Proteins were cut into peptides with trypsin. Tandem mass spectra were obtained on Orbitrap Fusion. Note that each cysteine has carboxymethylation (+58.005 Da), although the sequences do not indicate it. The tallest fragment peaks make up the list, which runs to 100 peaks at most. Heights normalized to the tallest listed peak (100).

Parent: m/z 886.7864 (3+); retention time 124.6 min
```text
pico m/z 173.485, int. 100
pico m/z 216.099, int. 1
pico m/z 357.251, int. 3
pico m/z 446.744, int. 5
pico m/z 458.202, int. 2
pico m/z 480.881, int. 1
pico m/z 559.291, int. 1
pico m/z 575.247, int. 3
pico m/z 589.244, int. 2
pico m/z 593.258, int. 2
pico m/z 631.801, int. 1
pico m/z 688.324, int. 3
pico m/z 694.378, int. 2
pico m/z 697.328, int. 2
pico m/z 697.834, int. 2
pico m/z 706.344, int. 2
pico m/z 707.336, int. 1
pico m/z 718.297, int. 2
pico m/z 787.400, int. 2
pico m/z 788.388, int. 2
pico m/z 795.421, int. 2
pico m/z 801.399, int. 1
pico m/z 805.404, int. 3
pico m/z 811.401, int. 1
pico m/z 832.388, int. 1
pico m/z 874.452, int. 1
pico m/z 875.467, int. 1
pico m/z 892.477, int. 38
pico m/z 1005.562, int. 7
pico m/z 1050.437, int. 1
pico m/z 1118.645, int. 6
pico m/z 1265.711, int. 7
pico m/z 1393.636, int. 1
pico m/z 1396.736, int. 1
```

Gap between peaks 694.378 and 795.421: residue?
Peak-to-peak difference 101.043; matches threonine (T), residue mass 101.048.

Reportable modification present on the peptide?
The answer is no.

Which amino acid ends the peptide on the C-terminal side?
Lysine, i.e. K.

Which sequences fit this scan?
{"ESVNYLVSQQNMFLIPTSYSPLK": "99%"}

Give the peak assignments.
216.099 int. SQ
357.251 y3+
446.744 y8++
458.202 int. SQQN
575.247 b5-H2O+
593.258 b5+
688.324 b6-H2O+
694.378 y6+
706.344 b6+
787.400 b7-H2O+
788.388 b7-NH3+
795.421 y7+
805.404 b7+
874.452 y8-H2O+
875.467 y8-NH3+
892.477 y8+
1005.562 y9+
1118.645 y10+
1265.711 y11+
1393.636 b12+
1396.736 y12+

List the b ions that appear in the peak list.
b5, b6, b7 and b12.

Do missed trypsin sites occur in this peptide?
There are none.

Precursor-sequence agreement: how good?
The expected m/z is 886.7876, making the error -1.4 ppm.